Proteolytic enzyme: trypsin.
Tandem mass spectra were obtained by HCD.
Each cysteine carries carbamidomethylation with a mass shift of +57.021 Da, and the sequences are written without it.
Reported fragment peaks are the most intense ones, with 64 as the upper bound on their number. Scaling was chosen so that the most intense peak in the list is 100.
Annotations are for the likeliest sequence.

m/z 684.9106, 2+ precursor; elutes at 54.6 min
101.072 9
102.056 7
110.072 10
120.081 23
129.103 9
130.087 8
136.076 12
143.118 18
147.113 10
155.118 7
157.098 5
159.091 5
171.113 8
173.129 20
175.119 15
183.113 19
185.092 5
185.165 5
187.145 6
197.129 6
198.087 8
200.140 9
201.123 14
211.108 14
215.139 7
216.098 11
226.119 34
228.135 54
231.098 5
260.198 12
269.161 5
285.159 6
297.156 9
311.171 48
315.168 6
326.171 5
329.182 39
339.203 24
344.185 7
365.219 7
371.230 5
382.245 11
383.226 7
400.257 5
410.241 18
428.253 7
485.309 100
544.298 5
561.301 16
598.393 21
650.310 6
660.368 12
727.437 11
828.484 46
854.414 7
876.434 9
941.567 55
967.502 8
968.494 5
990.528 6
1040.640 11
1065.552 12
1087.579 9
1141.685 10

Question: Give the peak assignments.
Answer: 147.113 is y1, 260.198 is y2, 485.309 is y4, 598.393 is y5, 727.437 is y6, 828.484 is y7, 941.567 is y8, 1040.640 is y9, 1141.685 is y10, 228.135 is b2, 329.182 is b3, 428.253 is b4, 129.103 is y1-H2O, 130.087 is y1-NH3, 371.230 is y3-NH3, 211.108 is b2-NH3, 311.171 is b3-H2O, 410.241 is b4-H2O, 200.140 is a2, 400.257 is a4, 173.129 is internal TV-CO, 183.113 is internal TV-H2O, 187.145 is internal IT-CO, 197.129 is internal IT-H2O, 198.087 is internal NT-H2O, 201.123 is internal TV, 215.139 is internal IT, 216.098 is internal NT, 226.119 is internal PQ, 231.098 is internal TE, 297.156 is internal NTV-H2O, 315.168 is internal NTV, 339.203 is internal LPQ, 101.072 is immonium Q, 102.056 is immonium E

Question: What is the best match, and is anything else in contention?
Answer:
  LNTVITELPQLK - 99%

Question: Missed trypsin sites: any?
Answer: None were missed.